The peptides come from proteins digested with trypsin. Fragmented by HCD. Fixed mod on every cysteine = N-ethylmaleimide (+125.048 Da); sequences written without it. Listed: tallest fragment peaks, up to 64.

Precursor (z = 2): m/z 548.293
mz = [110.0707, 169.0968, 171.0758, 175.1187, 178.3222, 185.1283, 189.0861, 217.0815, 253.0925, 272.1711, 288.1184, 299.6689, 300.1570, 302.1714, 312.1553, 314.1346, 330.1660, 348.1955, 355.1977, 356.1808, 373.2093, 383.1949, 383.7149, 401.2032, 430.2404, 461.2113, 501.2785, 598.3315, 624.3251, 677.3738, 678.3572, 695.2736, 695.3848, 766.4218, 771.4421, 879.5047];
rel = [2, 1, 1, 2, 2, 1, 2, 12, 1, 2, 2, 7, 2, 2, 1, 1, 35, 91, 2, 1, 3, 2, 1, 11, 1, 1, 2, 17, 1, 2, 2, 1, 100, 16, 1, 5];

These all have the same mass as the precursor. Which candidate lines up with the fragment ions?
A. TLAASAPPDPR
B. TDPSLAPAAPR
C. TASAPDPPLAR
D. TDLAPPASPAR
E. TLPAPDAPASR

Answer D: TDLAPPASPAR.

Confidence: firm, 99%
Annotation:
169.0968  internal AP
175.1187  y1
185.1283  internal LA
189.0861  a2
217.0815  b2
299.6689  y6++
300.1570  internal DLA
302.1714  a3
312.1553  b3-H2O
330.1660  b3
348.1955  y7++
373.2093  a4
383.1949  b4-H2O
383.7149  y8++
401.2032  b4
430.2404  y4
501.2785  y5
598.3315  y6
677.3738  y7-H2O
678.3572  y7-NH3
695.3848  y7
766.4218  y8
879.5047  y9